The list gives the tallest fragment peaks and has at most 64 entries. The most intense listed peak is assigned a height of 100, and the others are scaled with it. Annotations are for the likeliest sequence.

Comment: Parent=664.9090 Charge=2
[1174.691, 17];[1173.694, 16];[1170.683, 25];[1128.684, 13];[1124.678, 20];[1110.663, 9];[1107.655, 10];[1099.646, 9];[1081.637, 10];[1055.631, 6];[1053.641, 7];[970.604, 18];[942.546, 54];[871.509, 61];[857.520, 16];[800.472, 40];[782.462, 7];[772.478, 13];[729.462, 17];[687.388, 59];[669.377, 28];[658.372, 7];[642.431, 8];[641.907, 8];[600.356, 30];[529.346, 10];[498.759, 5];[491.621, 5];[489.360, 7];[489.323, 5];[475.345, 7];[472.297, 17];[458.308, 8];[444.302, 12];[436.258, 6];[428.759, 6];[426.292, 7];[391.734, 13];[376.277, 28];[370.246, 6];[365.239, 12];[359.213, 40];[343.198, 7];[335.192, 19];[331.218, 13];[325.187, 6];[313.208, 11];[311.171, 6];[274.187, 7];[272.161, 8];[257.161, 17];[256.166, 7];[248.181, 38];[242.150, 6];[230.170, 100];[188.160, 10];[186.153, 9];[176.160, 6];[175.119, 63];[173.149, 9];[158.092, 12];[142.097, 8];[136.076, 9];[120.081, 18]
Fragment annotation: 175.119 = y1, 274.187 = y2, 458.308 = y4, 529.346 = y5, 642.431 = y6, 687.388 = b4, 800.472 = b5, 871.509 = b6, 942.546 = b7, 1055.631 = b8, 158.092 = y1-NH3, 257.161 = y2-NH3, 370.246 = y3-NH3, 313.208 = y6-NH3++, 669.377 = b4-H2O, 782.462 = b5-H2O, 772.478 = a5, 256.166 = int. LAA, 230.170 = tag ion
Sequence: (tmt)-VTEQLAALVR
Estimated probability: 85%
Alternative assignments: (tmt)-TVEQLAALVR (prob. 10%)
Two adjacent residues could be the other way round.
Modified residues: a TMT 6/10/11-plex tag on the N-terminus | Elemental formula: C56[13C]4H106N15[15N]O17 | Mass error: +0.6 ppm | Backbone bonds with an ion: 6 of 9 | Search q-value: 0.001 | Protein match: ubiquitinyl hydrolase 1 (Usp43, D3ZED6) | Residues: 143-152 | Protein's organism: Rattus norvegicus

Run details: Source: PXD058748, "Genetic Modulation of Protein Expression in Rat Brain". organism=Rattus norvegicus. Sample details: material: whole brain. The proteins were cleaved with trypsin. Instrument and fragmentation method: Orbitrap Fusion, HCD.